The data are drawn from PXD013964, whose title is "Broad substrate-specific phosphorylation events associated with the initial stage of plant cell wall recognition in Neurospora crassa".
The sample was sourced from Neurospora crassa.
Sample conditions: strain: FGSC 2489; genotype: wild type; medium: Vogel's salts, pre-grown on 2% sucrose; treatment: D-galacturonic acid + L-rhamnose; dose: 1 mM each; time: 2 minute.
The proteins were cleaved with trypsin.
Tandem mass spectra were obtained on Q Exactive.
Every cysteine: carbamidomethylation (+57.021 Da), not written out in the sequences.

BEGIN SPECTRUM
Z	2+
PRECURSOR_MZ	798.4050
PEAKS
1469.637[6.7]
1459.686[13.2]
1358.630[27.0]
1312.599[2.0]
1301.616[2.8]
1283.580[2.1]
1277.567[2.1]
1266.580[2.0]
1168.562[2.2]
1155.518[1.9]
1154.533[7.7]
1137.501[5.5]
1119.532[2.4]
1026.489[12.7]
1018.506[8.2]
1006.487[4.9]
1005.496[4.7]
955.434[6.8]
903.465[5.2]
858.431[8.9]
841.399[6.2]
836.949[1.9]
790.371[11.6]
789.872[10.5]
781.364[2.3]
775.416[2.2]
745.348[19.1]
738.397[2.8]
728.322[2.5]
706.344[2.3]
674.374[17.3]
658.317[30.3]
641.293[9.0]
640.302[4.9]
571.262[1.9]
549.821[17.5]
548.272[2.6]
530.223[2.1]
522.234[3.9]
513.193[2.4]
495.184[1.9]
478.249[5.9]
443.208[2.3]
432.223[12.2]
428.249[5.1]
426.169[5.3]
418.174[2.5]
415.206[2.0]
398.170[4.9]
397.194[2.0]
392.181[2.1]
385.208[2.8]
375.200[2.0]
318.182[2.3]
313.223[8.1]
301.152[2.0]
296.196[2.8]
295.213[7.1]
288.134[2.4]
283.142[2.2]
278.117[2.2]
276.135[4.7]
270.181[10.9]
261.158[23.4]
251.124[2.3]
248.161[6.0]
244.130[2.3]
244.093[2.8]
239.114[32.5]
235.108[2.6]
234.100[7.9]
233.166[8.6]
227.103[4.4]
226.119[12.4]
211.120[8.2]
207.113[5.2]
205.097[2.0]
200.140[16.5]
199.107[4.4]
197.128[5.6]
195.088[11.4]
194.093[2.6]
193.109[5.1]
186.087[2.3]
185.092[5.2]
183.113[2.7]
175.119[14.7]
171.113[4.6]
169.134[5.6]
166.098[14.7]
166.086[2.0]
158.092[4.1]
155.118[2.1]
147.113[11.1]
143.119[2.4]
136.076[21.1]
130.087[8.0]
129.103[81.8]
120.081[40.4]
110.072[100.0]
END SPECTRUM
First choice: AKLDYFLSPEGNNK (99%)
Calculated monoisotopic mass: 1594.7991 Da | Error: -2.3 ppm | Intensity explained: 40% | Backbone bonds with an ion: 11 of 13 | Protein's organism: Neurospora crassa
Fragment matches: 129.103 (y1-H2O); 120.081 (F immonium); 658.317 (y6); 261.158 (y2); 136.076 (Y immonium); 745.348 (y7); 200.140 (b2); 432.223 (y4); 147.113 (y1); 641.293 (y6-NH3); 858.431 (y8); 313.223 (b3); 130.087 (y1-NH3); 295.213 (b3-H2O); 841.399 (y8-NH3); 426.169 (DYF internal); 428.249 (b4); 398.170 (PEGN internal); 640.302 (y6-H2O); 1005.496 (y9); 296.196 (b3-NH3); 183.113 (b2-NH3); 728.322 (y7-NH3); 244.130 (y2-NH3); 1168.562 (y10); 392.181 (LDY internal); 1283.580 (y11); 375.200 (y3); 1266.580 (y11-NH3)